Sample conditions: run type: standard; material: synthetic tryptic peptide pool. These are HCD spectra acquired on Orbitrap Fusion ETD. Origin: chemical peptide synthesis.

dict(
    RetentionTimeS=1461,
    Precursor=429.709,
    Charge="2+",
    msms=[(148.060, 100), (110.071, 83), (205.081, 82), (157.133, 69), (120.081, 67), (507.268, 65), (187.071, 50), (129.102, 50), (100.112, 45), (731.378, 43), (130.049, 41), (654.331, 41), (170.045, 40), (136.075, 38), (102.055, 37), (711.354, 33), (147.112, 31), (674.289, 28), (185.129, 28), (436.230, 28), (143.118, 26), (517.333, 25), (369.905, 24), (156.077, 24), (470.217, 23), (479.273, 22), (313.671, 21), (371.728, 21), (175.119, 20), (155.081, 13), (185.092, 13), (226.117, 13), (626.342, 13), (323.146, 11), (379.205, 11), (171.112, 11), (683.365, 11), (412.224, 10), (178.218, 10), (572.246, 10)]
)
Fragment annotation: 102.06 -> imm(E), 110.07 -> imm(H), 120.08 -> imm(F), 130.05 -> y1-18, 143.12 -> internal LG-28, 148.06 -> y1, 157.13 -> a2, 171.11 -> internal LG, 185.13 -> b2, 187.07 -> y2-18, 205.08 -> y2, 323.15 -> internal GHGA, 379.21 -> b4, 436.23 -> b5, 479.27 -> a6, 507.27 -> b6, 626.34 -> a7, 654.33 -> b7, 674.29 -> y7, 683.37 -> a8, 711.35 -> b8
Interpretation: ALGHGAFGE
Certainty: secure
Formula: C38H55N11O12; Calculated monoisotopic mass: 857.4032 Da; Share of listed intensity explained: 64%; Bonds covered: 6 of 8; Termini: one end was not made by the enzyme